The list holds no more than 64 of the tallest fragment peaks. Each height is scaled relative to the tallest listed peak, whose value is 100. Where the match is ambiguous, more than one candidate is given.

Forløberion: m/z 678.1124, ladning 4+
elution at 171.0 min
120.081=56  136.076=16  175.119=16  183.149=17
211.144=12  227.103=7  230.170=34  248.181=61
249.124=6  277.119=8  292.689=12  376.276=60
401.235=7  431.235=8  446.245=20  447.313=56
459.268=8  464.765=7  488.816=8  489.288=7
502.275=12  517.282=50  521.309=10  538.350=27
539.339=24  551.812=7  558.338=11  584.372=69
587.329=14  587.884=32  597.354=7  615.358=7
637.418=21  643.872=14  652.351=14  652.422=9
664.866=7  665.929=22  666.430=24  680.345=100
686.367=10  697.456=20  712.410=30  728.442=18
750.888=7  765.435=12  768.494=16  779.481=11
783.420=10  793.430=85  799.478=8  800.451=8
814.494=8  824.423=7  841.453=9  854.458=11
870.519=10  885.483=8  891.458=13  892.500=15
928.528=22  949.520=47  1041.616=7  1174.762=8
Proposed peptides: {"(tmt)-SEAYLVGLFEDTNLC(cam)AIHAK(tmt)": 0.99}
Modifications: a TMT 6/10/11-plex tag on the N-terminus, carbamidomethylation on C15 and a TMT 6/10/11-plex tag on K20; Molecular formula: C116[13C]8H195N27[15N]2O36S; Bonds covered: 16 of 19; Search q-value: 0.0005; Precursor neutral mass: 2708.420 Da; Residues the ladder does not order: S1-E2, D11-N13
Fragment assignments: y1 at 376.276 | y2 at 447.313 | y3 at 584.372 | y3++ at 292.689 | y4 at 697.456 | y5 at 768.494 | y6 at 928.528 | y6++ at 464.765 | y7 at 1041.616 | y7++ at 521.309 | y10++ at 686.367 | y11++ at 750.888 | y12++ at 824.423 | b2 at 446.245 | b3 at 517.282 | b4 at 680.345 | b5 at 793.430 | b6 at 892.500 | b7 at 949.520 | a3 at 489.288 | a4 at 652.351 | a5 at 765.435 | internal FE-CO at 249.124 | internal FE at 277.119 | F immonium at 120.081 | Y immonium at 136.076 | intact tag at 230.170

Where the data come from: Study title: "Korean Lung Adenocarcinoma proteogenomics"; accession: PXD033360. Sample origin: Homo sapiens. Experimental condition: material: lung tissue; clinical group: never-smoker lung adenocarcinoma without EGFR or ALK alteration; extract: tryptic peptides, high-pH reversed-phase fraction, global proteome; fraction: 22. Protease for the digest: trypsin. The fragmentation method was HCD, and the measurements were made on Q Exactive.